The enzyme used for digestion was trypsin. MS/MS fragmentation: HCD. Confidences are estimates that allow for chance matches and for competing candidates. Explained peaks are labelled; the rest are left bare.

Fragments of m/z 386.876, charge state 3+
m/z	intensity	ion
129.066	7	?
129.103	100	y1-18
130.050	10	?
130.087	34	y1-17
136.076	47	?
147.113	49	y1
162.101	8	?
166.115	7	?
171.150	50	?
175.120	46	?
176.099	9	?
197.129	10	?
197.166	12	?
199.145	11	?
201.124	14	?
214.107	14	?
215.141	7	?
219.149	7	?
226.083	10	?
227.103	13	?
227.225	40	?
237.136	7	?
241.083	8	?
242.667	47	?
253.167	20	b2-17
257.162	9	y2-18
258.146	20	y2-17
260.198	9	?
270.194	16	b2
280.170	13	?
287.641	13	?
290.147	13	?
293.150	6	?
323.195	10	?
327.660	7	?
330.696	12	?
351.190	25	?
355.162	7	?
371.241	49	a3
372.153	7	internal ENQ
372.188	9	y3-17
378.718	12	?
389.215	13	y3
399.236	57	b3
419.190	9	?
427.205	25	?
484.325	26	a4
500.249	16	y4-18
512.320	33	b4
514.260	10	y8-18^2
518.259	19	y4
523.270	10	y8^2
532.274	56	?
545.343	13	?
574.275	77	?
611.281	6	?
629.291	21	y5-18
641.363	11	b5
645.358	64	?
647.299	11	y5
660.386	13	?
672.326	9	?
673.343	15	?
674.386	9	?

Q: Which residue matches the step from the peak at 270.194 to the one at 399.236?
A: With a residue mass of 129.043, glutamate (E) matches the gap of 129.042.

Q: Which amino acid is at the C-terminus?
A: It is lysine (K).

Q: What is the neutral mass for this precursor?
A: That works out to 1157.606 Da: (m/z − 1.00728) × 3.

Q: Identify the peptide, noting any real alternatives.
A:
* IREIEENQK	0.99

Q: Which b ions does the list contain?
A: b2, b3, b4 and b5.

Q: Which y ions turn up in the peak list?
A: y1, y3, y4, y5 and y8.